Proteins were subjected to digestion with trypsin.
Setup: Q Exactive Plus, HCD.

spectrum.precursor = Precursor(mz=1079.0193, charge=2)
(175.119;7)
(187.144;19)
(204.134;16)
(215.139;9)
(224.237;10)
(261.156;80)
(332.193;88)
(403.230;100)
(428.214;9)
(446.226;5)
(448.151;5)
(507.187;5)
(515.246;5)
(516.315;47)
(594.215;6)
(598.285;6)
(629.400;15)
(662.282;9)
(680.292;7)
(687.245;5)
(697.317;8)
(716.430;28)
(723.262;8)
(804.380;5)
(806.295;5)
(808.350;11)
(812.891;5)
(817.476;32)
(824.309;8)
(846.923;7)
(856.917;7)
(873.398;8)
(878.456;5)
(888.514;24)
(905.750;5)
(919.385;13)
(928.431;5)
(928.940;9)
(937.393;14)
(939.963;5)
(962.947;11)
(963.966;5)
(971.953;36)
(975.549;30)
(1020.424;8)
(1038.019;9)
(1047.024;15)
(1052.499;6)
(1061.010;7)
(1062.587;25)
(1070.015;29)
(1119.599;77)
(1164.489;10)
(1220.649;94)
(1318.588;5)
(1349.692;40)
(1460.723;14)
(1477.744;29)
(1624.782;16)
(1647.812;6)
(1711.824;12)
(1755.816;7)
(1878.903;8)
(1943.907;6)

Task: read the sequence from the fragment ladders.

The precursor m/z of 1079.0193 at charge 2+ translates to a neutral mass of 2156.024 Da.

y series | from C-terminus | start H2O + H+ (19.018):
y2 204.134: +185.116 = a gap (could be G + K, in either order)
y3 261.156: +57.022 = G
y4 332.193: +71.037 = A
y5 403.230: +71.037 = A
y6 516.315: +113.085 = L/I
y7 629.400: +113.085 = L/I
y8 716.430: +87.030 = S
y9 817.476: +101.046 = T
y10 888.514: +71.038 = A
y11 975.549: +87.035 = S
y12 1062.587: +87.038 = S
y13 1119.599: +57.012 = G
y14 1220.649: +101.050 = T
y15 1349.692: +129.043 = E
y16 1477.744: +128.052 = Q
y17 1624.782: +147.038 = M(+15.99)
y18 1711.824: +87.042 = S
Gap between the last y ion and the whole peptide (MH+): 445.21 = residues not identified by this step

The b series goes from the N-terminus, and its starting value is a proton (1.007):
b2 215.139: +214.132 = a gap (could be L/I + T, in either order)
b ion 446.226: +231.087 = residues not identified by this step
b ion 680.292: +234.066 = a gap (could be M(+15.99) + S, in either order)
b ion 808.350: +128.058 = Q
b ion 937.393: +129.043 = E

These singly charged ions give only part of the sequence: (214.132 Da)(231.087 Da)SM[+15.9949]QETGSSATSLLAAG(185.116 Da). Each L may be isoleucine.

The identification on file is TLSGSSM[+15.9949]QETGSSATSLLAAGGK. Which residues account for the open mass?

214.132 Da is TL, whose residues add up to 214.132.
231.087 Da is SGS, whose residues add up to 231.086.
185.116 Da is GK, whose residues add up to 185.116.
Calculated mass 2156.027 Da; observed 2156.024 Da.

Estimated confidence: 99%
Matched peaks: y2 +GK 204.134 | y3 +G 261.156 | y4 +A 332.193 | y5 +A 403.230 | y6 +L 516.315 | y7 +L 629.400 | y8 +S 716.430 | y9 +T 817.476 | y10 +A 888.514 | y11 +S 975.549 | y12 +S 1062.587 | y13 +G 1119.599 | y14 +T 1220.649 | y15 +E 1349.692 | y16 +Q 1477.744 | y17 +M[+15.9949] 1624.782 | y17^2 812.891 | y18 +S 1711.824 | y20^2 +GS 928.431 | y21^2 +S 971.953 | b2 +TL 215.139 | b5 +SGS 446.226 | b7 +SM[+15.9949] 680.292 | b8 +Q 808.350 | b9 +E 937.393 | y16-17 1460.723 | y17-17^2 804.380 | y18-64 1647.812 | y21-64 1878.903 | y21-18^2 962.947 | b5-18 428.214 | b6-18 515.246 | b7-18 662.282 | b9-64 873.398 | b9-18 919.385 | b10-18 1020.424 | b12-18 1164.489 | a2 187.144 | precursor-64^2 1047.024 | precursor-18^2 1070.015 | y20^2 isotope 928.940